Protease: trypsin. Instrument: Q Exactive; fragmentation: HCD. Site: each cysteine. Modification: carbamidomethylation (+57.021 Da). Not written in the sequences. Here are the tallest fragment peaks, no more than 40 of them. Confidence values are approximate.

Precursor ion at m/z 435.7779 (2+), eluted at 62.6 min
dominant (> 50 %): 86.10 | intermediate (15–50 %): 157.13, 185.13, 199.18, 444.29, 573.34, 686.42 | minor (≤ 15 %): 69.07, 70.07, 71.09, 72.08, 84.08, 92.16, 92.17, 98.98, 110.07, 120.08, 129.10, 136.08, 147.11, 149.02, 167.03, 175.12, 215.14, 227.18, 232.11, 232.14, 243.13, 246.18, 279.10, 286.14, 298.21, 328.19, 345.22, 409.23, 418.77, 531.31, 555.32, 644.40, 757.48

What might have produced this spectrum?
ALLEVLGR (secure)

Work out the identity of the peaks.
72.08 -> Imm-V; 86.10 -> Imm-L/I; 157.13 -> a2; 175.12 -> y1; 185.13 -> b2; 199.18 -> LL-CO internal; 215.14 -> LE-CO internal; 227.18 -> LL internal; 232.14 -> y2; 243.13 -> LE internal; 298.21 -> b3; 345.22 -> y3; 444.29 -> y4; 555.32 -> y5-H2O; 573.34 -> y5; 686.42 -> y6

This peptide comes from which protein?
Hydroxyacylglutathione hydrolase, mitochondrial (Hagh, Q99KB8), residues 204 to 211.

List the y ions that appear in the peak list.
y1, y2, y3, y4, y5 and y6.

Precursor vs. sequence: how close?
The mass error is +8.9 ppm, as the calculated m/z is 435.7740.